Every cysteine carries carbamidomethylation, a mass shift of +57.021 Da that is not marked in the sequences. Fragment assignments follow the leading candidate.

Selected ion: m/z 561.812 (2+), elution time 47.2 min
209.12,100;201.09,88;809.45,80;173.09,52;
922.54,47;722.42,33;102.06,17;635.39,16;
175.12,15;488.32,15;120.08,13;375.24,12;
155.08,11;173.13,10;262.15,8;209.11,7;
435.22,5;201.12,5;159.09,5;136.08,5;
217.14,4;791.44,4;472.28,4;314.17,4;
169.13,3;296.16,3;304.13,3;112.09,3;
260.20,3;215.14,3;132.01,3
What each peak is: {"102.06": "imm. E", "112.09": "imm. R-NH3", "120.08": "imm. F", "173.09": "a(2)", "173.13": "internal IS-CO", "175.12": "y(1)", "201.09": "b(2)", "201.12": "internal IS", "262.15": "y(2)", "296.16": "b(3)-H2O", "314.17": "b(3)", "375.24": "y(3)", "435.22": "internal ISSF", "488.32": "y(4)", "635.39": "y(5)", "722.42": "y(6)", "791.44": "y(7)-H2O", "809.45": "y(7)", "922.54": "y(8)"}
Possible peptides:
#1 AEISSFLLSR, near certain, 99%
Modified residues: none | Formula: C50H83N13O16 | Explained intensity: 74% | Backbone bonds with an ion: 8 of 9 | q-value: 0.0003 | Measured neutral mass: 1121.609 Da

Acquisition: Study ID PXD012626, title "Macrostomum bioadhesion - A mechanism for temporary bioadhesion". Sample from Macrostomum lignano. Sample details: strain: DV1; material: tail tissue; extract: deglycosylated. For digestion, trypsin was used. Setup: Q Exactive, HCD.